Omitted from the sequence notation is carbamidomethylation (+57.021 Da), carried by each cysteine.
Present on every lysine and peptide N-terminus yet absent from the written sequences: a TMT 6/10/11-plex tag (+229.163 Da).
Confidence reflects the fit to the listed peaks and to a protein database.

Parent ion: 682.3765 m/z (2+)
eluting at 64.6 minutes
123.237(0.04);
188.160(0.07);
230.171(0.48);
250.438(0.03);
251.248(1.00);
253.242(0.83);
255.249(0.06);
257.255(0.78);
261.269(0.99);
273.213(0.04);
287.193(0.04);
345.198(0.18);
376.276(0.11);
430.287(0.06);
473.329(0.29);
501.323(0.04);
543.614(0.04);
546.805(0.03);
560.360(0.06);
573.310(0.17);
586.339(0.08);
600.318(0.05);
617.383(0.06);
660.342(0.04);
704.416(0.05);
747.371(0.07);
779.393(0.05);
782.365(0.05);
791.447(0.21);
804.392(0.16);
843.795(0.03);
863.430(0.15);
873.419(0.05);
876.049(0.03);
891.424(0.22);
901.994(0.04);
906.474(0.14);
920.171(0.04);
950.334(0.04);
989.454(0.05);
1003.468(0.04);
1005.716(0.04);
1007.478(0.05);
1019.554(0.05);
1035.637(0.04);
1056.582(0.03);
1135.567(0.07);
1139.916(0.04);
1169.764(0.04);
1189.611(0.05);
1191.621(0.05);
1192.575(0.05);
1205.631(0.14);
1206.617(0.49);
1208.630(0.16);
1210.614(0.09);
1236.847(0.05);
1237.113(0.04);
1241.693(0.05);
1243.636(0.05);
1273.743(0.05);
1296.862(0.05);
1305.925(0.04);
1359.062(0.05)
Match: DIDSSGSPK - 0.99
Calculated mass: 1362.7397 Da
Mass error: -0.9 ppm
Share of listed intensity explained: 29%
Cleavages seen: 8 of 8
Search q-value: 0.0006
Order not fixed by the main ion series: none
Assigned peaks: 376.276: y1; 473.329: y2; 560.360: y3; 617.383: y4; 704.416: y5; 791.447: y6; 906.474: y7; 1019.554: y8; 345.198: b1; 573.310: b3; 660.342: b4; 747.371: b5; 804.392: b6; 891.424: b7; 873.419: b7-H2O; 430.287: a2; 863.430: a7; 230.171: cleaved tag

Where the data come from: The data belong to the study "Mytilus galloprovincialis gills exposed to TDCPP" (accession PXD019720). organism=Mytilus galloprovincialis. Sample details: run type: fraction series; material: gills; mixed conditions: control, solvent control (acetone) and TDCPP 10 µg/L at 7 and 28 days; extract: high pH reversed-phase peptide fraction; fraction: fraction 3. Cleaved with trypsin. Which instrument? LTQ Orbitrap Elite.